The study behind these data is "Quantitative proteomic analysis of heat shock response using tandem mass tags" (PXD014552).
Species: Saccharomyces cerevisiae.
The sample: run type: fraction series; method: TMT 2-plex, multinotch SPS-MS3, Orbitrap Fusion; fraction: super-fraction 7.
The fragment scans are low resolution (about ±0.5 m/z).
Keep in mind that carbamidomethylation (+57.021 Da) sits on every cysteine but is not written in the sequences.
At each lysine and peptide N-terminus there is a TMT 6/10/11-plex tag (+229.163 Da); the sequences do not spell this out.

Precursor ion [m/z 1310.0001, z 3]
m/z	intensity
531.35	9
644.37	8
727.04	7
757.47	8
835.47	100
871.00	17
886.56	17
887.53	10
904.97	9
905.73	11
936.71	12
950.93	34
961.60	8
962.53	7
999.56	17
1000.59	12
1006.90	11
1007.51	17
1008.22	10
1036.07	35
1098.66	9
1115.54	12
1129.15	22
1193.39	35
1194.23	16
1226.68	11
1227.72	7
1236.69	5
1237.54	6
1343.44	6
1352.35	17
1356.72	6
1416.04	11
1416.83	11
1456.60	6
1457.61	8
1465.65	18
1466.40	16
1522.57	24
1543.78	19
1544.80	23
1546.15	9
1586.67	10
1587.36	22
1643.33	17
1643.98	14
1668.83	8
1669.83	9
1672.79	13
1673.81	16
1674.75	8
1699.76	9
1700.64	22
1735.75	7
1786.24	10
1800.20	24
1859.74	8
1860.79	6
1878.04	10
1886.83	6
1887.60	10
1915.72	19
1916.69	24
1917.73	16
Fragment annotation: {"531.35": "y5", "644.37": "y6 +L", "757.47": "y7 +L", "999.56": "y9 +LE", "1098.66": "y10 +V", "1226.68": "y11 +Q", "1543.78": "y14 +STE", "1672.79": "y15 +E", "1700.64": "y28++", "727.04": "b9++", "1668.83": "b11 +TD", "950.93": "b13++ +AC", "1007.51": "b14++ +I", "1193.39": "b17++ +GWE", "1236.69": "b18++ +S", "1416.04": "b21++ +TEQ", "1465.65": "b22++ +V", "1586.67": "b24++ +LE", "886.56": "b4 or y8", "1000.59": "y9 isotope", "1669.83": "b11 isotope", "1673.81": "y15 isotope"}
Shortlist:
#1 EGLKYGCSVTDACIGWESTEQVLELLAEGVR 0.99
Chemical formula: C165[13C]8H277N41[15N]2O56S2
Calculated monoisotopic mass: 3926.9800 Da
Error: -0.4 ppm
Backbone bonds with an ion: 14 of 30
Protein match: Phospho-2-dehydro-3-deoxyheptonate aldolase, phenylalanine-inhibited (ARO3, P14843)
Neutral mass: 3926.978 Da